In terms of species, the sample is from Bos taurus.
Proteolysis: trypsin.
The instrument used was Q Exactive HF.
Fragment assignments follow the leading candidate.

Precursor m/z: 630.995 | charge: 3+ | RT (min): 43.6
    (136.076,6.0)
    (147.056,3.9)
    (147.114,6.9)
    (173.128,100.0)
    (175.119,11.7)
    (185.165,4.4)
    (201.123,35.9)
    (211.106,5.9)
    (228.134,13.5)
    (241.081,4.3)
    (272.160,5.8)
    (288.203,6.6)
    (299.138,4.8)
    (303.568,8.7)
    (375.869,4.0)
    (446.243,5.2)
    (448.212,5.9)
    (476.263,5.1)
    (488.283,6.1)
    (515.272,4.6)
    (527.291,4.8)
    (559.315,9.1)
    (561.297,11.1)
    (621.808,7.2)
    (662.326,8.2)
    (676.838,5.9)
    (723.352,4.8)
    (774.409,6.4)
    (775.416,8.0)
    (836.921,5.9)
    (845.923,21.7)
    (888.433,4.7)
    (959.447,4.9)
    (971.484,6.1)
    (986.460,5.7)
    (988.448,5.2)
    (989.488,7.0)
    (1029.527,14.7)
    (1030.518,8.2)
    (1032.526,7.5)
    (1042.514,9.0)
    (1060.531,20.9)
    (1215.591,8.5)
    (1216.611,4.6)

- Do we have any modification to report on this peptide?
  Nope.

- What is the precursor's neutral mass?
  The neutral mass is 1889.963 Da, from (m/z − 1.00728) × 3.

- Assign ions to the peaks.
  173.128  a(2)
175.119  y(1)
201.123  b(2)
288.203  y(2)
476.263  PIAHG internal
488.283  y(4)
515.272  y(10)++
559.315  y(5)
676.838  y(13)++
774.409  y(7)
836.921  y(17)-H2O++
845.923  y(17)++
1029.527  y(10)
1215.591  y(12)

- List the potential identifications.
  TVGPIAHGEPSASQAAELR (prob. 0.99)

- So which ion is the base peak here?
  The signal at m/z 173.128 corresponds to a(2), namely the first 2 residues (TV), charge 1+, minus CO.

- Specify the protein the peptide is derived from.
  ADP-ribose glycohydrolase MACROD1 (MACROD1, Q2KHU5), residues 226 to 244.

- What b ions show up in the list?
  b2.

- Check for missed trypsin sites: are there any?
  None were missed.